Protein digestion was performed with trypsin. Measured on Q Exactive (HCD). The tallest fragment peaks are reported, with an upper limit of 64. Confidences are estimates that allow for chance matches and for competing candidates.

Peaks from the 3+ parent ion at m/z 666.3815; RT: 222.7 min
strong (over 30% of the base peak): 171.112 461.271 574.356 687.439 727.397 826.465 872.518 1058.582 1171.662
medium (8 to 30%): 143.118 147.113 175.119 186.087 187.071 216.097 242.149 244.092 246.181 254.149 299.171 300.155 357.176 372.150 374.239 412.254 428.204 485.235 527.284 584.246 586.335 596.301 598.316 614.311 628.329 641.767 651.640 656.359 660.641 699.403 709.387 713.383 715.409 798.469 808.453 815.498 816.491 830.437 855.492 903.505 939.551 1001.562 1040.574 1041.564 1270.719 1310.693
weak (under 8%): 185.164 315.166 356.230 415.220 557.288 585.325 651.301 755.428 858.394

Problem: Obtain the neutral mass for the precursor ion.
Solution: 1996.123 Da, where the mass equals 3 times (m/z − 1.00728).

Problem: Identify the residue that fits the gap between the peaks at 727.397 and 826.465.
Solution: The gap comes to 99.068. The residue that fits is valine (V), residue mass 99.068.

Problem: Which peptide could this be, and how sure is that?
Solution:
- VAAGLDSLVLGEGQILSQVK (very high, 99%)

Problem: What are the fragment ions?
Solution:
  147.113 y1
  246.181 y2
  374.239 y3
  461.271 y4
  574.356 y5
  687.439 y6
  815.498 y7
  872.518 y8
  1001.562 y9
  1058.582 y10
  1171.662 y11
  586.335 y11^2
  171.112 b2
  242.149 b3
  299.171 b4
  412.254 b5
  527.284 b6
  614.311 b7
  727.397 b8
  826.465 b9
  939.551 b10
  1310.693 b14
  356.230 y3-18
  798.469 y7-17
  855.492 y8-17
  1040.574 y10-18
  1041.564 y10-17
  596.301 b7-18
  709.387 b8-18
  808.453 b9-18
  143.118 a2
  699.403 a8
  186.087 int(GQ)
  187.071 int(GE)
  216.097 int(SQ)
  244.092 int(GEG)
  300.155 int(LGE)
  315.166 int(SQV)
  357.176 int(AGLD)
  372.150 int(GEGQ)
  415.220 int(DSLV)

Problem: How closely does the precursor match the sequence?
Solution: The m/z calculates to 666.3808, so the error is +1.1 ppm.